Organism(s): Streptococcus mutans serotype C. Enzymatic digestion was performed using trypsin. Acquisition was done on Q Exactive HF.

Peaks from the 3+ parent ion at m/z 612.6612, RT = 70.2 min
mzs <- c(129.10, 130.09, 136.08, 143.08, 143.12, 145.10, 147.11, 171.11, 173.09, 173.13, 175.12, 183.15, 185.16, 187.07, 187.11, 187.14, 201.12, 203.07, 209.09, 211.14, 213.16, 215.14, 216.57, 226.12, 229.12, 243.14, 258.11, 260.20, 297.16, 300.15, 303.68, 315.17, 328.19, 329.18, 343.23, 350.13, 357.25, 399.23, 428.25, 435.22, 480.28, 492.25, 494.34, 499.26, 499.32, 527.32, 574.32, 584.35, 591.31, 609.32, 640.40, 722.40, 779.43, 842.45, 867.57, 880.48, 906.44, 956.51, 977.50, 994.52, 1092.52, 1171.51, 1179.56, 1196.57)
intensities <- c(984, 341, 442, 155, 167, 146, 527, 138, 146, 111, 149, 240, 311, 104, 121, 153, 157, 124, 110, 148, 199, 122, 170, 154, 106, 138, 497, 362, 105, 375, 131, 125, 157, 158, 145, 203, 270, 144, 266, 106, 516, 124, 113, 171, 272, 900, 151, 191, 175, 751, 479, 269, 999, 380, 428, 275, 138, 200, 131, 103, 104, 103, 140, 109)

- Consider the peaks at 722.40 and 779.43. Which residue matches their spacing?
  Gap of 57.03 observed, consistent with residue mass 57.02 for glycine (G).

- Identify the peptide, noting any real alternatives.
  1. KADLVISDNTGIEGYIK [0.99]

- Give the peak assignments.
  y1-18: 129.10
y1-17: 130.09
immonium Y: 136.08
GI-28 internal: 143.12
y1: 147.11
GI internal: 171.11
IS-28 internal: 173.13
LV-28 internal: 185.16
AD internal: 187.07
IS internal: 201.12
SD internal: 203.07
LV internal: 213.16
DL internal: 229.12
y2: 260.20
b3-18: 297.16
ADL internal: 300.15
b3: 315.17
DLV internal: 328.19
EGY internal: 350.13
b4: 428.25
y4: 480.28
a5: 499.32
b5: 527.32
y5-18: 591.31
y5: 609.32
b6: 640.40
y6: 722.40
y7: 779.43
y8: 880.48
b9: 956.51
y9-17: 977.50
y9: 994.52
y10-17: 1092.52
y11-17: 1179.56
y11: 1196.57

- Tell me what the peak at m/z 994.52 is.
  m/z: 994.52 | Ion: y9 | Description: the last 9 residues (NTGIEGYIK), charge 1+

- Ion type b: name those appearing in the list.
  b3, b4, b5, b6 and b9.